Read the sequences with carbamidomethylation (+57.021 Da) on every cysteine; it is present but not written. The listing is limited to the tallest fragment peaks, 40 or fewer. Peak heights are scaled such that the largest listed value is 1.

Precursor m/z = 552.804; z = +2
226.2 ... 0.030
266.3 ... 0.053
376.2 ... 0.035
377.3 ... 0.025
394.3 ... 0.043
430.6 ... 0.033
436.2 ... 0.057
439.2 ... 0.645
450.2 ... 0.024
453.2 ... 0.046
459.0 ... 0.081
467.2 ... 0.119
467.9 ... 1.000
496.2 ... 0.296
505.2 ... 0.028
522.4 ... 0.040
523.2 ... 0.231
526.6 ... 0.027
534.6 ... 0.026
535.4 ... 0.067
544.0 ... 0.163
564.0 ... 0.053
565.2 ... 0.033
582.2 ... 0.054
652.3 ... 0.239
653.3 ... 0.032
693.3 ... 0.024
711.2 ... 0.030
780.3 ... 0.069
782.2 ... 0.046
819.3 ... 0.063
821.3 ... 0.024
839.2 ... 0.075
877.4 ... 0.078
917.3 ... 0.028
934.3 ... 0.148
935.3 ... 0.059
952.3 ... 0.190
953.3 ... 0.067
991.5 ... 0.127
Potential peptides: {"LGGPQEEQIK[+6.0201]": "99%"}
Molecular formula: C41[13C]6H79N13O17
Bond coverage: 9 of 9
Source protein: Transaldolase (Taldo1, Q93092)
Measured neutral mass: 1103.593 Da
Fragment matches: y8^2 at 467.9, y7^2 at 439.2, y9^2 at 496.2, y5 at 652.3, y4 at 523.2, b9 at 952.3, p-18^2 at 544.0, y8 at 934.3, y9 at 991.5, y7 at 877.4, b8 at 839.2, y6 at 780.3, b9+i at 953.3, b5-17 at 436.2, b6 at 582.2, y2 at 266.3, b5 at 453.2, y3 at 394.3, y3-18 at 376.2, y5+i at 653.3, b7 at 711.2, y8-17 at 917.3, y4-18 at 505.2, b8-18 at 821.3, b7-18 at 693.3

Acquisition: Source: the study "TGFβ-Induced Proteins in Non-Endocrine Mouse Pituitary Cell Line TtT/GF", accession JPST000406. The sample under study is from Mus musculus. Sample details: strain: TtT/GF; material: cultured cells; silac mix: vehicle (light) and TGFβ (heavy); fraction: fraction 4. The proteins had been digested by trypsin. The measurements were made on LTQ Orbitrap. Fragment tolerance: 0.5 m/z.